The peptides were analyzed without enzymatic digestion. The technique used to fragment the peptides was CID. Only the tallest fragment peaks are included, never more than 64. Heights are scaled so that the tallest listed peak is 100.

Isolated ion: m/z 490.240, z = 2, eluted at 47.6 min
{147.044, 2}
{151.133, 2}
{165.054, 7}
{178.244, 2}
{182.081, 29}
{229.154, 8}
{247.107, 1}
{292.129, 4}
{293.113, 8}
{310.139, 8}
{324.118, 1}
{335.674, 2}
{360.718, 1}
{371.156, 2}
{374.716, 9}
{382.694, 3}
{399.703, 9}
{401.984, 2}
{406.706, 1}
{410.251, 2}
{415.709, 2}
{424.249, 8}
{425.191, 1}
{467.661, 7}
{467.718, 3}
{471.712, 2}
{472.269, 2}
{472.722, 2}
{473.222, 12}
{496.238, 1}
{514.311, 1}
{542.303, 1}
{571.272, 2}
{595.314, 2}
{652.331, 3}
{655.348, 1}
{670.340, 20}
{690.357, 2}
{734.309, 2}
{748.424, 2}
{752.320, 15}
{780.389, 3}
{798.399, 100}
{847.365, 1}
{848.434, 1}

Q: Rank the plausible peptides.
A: LPSADSVQY
How sure: 99%
Other possibilities: -

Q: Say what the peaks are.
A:
y1	182.081
y2-H2O	292.129
y2-NH3	293.113
y2	310.139
internal-PSAD	371.156
y4	496.238
b6	571.272
b7-H2O	652.331
b7	670.340
b8-H2O	780.389
b8	798.399

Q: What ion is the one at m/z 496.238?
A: mz=496.238; ion=y4; description=the last 4 residues (SVQY), charge 1+